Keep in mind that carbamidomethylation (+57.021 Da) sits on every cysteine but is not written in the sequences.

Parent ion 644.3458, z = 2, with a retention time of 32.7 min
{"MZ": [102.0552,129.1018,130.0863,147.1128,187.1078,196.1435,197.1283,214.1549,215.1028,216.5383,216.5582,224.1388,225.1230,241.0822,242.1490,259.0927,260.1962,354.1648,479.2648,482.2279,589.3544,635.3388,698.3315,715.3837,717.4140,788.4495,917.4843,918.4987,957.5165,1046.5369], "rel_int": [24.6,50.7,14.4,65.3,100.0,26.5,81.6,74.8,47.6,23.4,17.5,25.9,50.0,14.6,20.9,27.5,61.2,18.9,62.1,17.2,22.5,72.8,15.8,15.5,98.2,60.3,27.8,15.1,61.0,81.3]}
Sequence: QLEEAGATVELK (99%)
Modifications: none
Formula: C55H94N14O21
Error: +4.1 ppm
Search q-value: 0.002
Neutral mass: 1286.677 Da
Assignments: {"102.0552": "immonium E", "129.1018": "y1-18", "130.0863": "y1-17", "147.1128": "y1", "214.1549": "a2", "224.1388": "b2-18", "225.1230": "b2-17", "241.0822": "internal-EE-18", "242.1490": "b2", "259.0927": "internal-EE", "260.1962": "y2", "354.1648": "b3-17", "482.2279": "b4-18", "589.3544": "y5", "635.3388": "precursor-18^2", "717.4140": "y7", "788.4495": "y8", "917.4843": "y9", "1046.5369": "y10"}

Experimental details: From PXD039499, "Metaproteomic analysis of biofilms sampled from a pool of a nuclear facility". Biofilms were scraped from the walls of a nuclear facility storage pool at four locations. Each sample was analysed once by metaproteomics to identify taxa and compare the functions of the two main genera. The sample: organism: biofilm bacterial community (Sphingomonas, Caulobacter, Acidovorax); material: biofilm scraped from pool wall; setting: storage pool for radioactive materials in a nuclear facility. Proteolytic enzyme: trypsin. MS instrument: Q Exactive HF.